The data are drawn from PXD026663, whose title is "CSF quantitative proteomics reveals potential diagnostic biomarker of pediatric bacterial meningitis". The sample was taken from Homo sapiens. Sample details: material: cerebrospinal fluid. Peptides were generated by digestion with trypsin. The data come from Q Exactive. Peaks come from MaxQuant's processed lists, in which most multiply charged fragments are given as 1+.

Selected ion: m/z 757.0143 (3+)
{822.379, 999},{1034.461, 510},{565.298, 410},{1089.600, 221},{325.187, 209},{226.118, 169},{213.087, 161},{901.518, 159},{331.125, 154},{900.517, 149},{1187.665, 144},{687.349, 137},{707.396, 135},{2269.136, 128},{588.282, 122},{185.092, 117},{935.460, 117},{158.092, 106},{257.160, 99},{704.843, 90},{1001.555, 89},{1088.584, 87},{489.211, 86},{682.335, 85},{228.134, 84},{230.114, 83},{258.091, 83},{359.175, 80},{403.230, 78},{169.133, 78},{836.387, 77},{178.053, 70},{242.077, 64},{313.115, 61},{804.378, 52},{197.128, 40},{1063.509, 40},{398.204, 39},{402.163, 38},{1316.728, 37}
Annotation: 565.298 -> y5, 822.379 -> y7 +PC(cam), 1034.461 -> y9 +PD, 230.114 -> b2 +TQ, 489.211 -> b4 +C(cam)V, 588.282 -> b5 +V, 687.349 -> b6 +V, 804.378 -> y7-H2O, 213.087 -> b2-NH3, 228.134 -> int VAG, 258.091 -> int PC(cam), 331.125 -> int AGSD, 359.175 -> int C(cam)VV
Leading candidate: TQC(cam)VVVAGSDAFPDPC(cam)PGTYK [fairly high, 90%]
Mods: carbamidomethylation on C3 and carbamidomethylation on C16
Theoretical neutral mass: 2268.0191 Da
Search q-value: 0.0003
Protein's organism: Homo sapiens
Measured neutral mass: 2268.021 Da